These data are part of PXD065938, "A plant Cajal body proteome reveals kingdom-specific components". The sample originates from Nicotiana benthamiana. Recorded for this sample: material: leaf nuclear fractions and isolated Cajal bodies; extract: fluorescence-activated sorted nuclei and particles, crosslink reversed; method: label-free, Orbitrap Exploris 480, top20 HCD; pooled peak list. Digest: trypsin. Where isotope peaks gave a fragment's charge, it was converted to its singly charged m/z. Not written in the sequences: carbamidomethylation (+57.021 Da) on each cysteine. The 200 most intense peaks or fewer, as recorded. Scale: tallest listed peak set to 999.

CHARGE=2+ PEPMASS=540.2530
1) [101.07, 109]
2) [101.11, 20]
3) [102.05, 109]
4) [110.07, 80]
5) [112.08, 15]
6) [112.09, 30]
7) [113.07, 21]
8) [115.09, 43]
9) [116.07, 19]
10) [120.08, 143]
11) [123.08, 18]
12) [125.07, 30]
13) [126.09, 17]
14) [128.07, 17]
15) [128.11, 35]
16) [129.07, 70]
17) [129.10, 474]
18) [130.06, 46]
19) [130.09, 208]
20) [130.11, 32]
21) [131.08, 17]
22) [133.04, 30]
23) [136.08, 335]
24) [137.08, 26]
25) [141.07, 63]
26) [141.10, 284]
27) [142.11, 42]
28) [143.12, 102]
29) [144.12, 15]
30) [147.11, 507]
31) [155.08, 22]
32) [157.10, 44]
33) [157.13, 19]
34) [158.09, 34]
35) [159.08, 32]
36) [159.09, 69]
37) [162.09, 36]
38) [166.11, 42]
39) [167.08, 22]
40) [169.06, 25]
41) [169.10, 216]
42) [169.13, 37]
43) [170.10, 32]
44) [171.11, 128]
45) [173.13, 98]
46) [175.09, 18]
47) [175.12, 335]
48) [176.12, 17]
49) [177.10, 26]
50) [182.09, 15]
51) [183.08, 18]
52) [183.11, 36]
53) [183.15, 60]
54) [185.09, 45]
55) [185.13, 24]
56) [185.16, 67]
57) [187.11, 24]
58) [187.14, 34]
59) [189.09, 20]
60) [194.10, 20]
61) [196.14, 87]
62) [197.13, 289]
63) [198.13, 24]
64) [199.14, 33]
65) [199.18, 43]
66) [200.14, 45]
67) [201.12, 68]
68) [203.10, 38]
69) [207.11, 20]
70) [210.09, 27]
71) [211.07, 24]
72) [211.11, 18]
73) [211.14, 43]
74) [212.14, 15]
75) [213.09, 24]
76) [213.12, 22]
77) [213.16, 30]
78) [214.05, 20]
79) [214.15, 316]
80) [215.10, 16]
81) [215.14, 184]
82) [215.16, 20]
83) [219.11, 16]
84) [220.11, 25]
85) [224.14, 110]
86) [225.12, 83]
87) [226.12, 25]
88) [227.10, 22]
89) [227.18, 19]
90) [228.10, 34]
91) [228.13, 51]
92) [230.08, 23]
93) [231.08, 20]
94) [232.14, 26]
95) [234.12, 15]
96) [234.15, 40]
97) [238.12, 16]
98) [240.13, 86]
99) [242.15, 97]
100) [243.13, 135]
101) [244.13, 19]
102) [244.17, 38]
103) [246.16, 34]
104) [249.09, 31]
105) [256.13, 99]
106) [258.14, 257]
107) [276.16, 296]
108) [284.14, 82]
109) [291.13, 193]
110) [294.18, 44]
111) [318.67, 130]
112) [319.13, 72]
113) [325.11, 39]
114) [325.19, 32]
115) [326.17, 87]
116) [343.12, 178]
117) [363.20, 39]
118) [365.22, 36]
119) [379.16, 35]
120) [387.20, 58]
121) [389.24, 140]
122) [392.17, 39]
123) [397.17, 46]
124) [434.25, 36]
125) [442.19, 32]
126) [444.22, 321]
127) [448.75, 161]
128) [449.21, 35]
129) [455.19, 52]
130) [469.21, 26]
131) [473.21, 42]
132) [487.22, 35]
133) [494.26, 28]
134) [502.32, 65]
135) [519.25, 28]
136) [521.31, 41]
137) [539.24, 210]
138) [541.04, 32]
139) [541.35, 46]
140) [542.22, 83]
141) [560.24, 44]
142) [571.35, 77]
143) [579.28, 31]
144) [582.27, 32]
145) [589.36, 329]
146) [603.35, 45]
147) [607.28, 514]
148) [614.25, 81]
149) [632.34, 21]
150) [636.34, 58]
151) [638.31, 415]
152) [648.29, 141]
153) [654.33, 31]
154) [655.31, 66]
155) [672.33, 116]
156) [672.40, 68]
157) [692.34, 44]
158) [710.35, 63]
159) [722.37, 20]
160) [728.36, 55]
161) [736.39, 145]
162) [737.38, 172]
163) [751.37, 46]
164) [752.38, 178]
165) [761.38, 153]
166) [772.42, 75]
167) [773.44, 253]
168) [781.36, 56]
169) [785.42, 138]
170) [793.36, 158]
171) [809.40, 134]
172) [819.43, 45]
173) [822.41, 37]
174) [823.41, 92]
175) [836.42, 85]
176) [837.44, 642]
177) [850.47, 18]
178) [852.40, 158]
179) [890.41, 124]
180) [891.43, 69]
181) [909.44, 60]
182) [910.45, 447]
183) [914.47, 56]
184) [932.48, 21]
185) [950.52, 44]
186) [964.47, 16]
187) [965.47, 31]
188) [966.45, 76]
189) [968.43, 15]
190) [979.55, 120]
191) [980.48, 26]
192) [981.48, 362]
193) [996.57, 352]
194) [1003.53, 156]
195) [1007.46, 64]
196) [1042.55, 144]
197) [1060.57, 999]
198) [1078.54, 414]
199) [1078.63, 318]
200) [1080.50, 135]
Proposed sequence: (ac)-ANDVVFCGR (confidence 40%)
Fragment assignments: 175.12 -> y1+ +R, 232.14 -> y2+ +G, 392.17 -> y3+ +C, 638.31 -> y5+ +VF, 737.38 -> y6+ +V, 852.40 -> y7+ +D, 966.45 -> y8+ +N, 228.10 -> b2+ +(ac)-AN, 343.12 -> b3+ +D, 442.19 -> b4+ +V, 158.09 -> y1-NH3+, 210.09 -> b2-H2O+, 211.07 -> b2-NH3+, 325.11 -> b3-H2O+, 112.09 -> imm R-NH3, 120.08 -> imm F, 133.04 -> imm C(cam), 176.12 -> y1+ M+1